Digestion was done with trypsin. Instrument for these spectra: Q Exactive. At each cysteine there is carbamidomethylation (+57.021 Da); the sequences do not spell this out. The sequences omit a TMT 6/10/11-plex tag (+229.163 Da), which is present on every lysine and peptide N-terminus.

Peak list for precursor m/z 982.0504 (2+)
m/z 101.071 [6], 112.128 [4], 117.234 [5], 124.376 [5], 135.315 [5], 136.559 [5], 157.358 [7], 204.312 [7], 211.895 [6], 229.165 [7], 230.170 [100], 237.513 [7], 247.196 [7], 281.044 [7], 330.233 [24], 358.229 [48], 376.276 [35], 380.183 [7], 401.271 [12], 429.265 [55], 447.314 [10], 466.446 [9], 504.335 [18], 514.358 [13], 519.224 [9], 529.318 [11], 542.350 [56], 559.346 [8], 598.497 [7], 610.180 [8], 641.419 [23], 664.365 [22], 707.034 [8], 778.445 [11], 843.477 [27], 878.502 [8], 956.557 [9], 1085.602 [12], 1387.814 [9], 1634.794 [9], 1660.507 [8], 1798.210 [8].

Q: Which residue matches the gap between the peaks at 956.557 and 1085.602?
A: Between the peaks lies a gap of 129.045, matching glutamate (E), for which the residue mass is 129.043.

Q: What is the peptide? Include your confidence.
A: QALVSDLETICGAK (confidence 99%)

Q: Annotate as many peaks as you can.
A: {"imm. Q": 101.071, "intact tag": 230.170, "a1": 330.233, "b1": 358.229, "y1": 376.276, "a2": 401.271, "b2": 429.265, "y2": 447.314, "y3": 504.335, "a3": 514.358, "b3": 542.350, "b4": 641.419, "y4": 664.365, "b6": 843.477, "y6": 878.502, "b7": 956.557, "b8": 1085.602}

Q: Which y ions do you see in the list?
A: y1, y2, y3, y4 and y6.

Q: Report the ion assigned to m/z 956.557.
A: The peak at m/z 956.557 is the ion b7, which here means the first 7 residues (QALVSDL), charge 1+.